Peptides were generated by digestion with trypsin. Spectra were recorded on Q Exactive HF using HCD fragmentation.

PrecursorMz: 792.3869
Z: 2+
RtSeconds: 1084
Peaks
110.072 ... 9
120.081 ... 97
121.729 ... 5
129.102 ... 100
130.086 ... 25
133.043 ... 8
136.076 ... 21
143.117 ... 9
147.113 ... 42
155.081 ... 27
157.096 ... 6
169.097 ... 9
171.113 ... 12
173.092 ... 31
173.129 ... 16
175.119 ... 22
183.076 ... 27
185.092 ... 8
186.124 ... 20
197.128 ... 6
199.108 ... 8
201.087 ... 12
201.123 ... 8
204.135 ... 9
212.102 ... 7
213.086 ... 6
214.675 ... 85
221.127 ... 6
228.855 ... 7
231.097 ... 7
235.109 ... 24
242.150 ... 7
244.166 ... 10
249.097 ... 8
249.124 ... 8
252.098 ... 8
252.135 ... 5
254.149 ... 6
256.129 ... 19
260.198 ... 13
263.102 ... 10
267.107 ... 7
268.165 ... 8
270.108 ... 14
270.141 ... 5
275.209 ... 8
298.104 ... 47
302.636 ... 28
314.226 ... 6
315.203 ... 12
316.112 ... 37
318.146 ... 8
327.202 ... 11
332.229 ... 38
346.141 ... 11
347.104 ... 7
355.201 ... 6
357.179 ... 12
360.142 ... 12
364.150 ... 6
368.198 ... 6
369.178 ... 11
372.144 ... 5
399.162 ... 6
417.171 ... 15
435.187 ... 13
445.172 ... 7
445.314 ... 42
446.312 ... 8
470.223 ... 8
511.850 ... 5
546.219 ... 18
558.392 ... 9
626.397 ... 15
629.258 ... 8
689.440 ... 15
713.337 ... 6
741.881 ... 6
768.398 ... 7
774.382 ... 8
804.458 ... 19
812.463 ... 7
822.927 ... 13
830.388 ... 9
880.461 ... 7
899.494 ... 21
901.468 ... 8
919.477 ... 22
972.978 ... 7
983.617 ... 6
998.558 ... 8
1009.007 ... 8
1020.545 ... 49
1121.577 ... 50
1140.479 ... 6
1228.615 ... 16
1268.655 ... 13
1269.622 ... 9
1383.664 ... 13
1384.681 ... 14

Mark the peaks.
y1 +K (147.11), y2 +K (275.21), y3 +G (332.23), y4 +L (445.31), y5 +I (558.39), y6 +M (689.44), y7 +D (804.46), y8 +D (919.48), y9 +T (1020.55), y10 +T (1121.58), y11 +F (1268.66), y12 +D (1383.66), b2 +EA (201.09), b3 +D (316.11), y1-H2O (129.10), y1-NH3 (130.09), y3-NH3 (315.20), y8-H2O (901.47), b2-H2O (183.08), b3-H2O (298.10), b4-H2O (445.17), b5-H2O (546.22), a2 (173.09), int. LG-CO (143.12), int. LG (171.11), int. GK (186.12), int. FT-CO (221.13), int. DF-CO (235.11), int. FT (249.12), int. DF (263.10), int. DFT-H2O (346.14), int. DFT (364.15), int. ADFT (435.19), imm. F (120.08)

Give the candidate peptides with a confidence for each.
EADFTTDDMILGKK [0.99]

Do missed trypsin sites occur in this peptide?
Missed cleavages: 1; C-terminal to K13.

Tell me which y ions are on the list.
y1, y2, y3, y4, y5, y6, y7, y8, y9, y10, y11 and y12.

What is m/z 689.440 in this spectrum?
m/z 689.440 = y6; the last 6 residues (MILGKK), charge 1+.